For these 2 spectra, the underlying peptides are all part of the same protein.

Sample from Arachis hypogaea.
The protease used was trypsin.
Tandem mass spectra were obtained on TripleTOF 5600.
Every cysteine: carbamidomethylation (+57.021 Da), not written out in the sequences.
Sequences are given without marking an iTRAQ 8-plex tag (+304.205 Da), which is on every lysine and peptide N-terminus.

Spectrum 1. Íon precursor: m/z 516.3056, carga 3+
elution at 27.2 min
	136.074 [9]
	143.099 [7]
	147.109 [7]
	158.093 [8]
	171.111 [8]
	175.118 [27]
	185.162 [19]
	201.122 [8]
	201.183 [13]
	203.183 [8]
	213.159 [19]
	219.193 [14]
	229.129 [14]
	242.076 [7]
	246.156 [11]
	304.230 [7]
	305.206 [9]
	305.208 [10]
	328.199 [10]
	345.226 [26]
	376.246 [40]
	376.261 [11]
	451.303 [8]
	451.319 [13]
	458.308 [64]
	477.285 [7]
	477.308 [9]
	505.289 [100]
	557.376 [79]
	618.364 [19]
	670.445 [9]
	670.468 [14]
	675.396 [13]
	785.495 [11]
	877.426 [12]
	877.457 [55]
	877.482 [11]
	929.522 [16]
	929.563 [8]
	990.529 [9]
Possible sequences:
#1 AEIGSDIVIVAR (firm)
Identified fragments: [(158.09, "y1-NH3"), (171.11, "int(IG)"), (175.12, "y1"), (213.16, "int(IV)"), (229.13, "y2-NH3"), (246.16, "y2"), (328.20, "y3-NH3"), (345.23, "y3"), (376.25, "b1"), (458.31, "y4"), (505.29, "b2"), (557.38, "y5"), (618.36, "b3"), (670.47, "y6"), (675.40, "b4"), (785.50, "y7"), (877.46, "b6"), (990.53, "b7")]

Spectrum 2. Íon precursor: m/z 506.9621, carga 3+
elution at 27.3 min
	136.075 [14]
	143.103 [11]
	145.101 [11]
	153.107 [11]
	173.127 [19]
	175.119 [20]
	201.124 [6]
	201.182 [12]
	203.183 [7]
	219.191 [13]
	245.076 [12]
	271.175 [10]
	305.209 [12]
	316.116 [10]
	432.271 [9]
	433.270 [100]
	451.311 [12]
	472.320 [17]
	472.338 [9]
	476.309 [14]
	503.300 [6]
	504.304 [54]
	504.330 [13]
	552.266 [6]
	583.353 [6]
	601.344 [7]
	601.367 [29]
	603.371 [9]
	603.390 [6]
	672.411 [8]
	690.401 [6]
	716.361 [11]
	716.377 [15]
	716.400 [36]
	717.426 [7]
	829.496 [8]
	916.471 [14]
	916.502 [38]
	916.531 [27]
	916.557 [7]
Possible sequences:
#1 QAVSLDEALLR (firm)
Identified fragments: [(173.13, "int(SL-CO)"), (175.12, "y1"), (201.12, "int(SL)"), (245.08, "int(DE)"), (271.18, "y2-NH3"), (305.21, "cleaved tag"), (433.27, "b1"), (472.32, "y4"), (476.31, "a2"), (504.30, "b2"), (583.35, "y5-H2O"), (601.37, "y5"), (603.37, "b3"), (690.40, "b4"), (716.40, "y6"), (916.50, "y8")]

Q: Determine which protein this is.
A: Uncharacterized protein (Ahy_A04g017068, A0A445D9V5).

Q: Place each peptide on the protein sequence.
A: AEIGSDIVIVAR (229-240), QAVSLDEALLR (245-255).

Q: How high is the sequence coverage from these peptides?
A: They cover 23 of 446 residues (5%).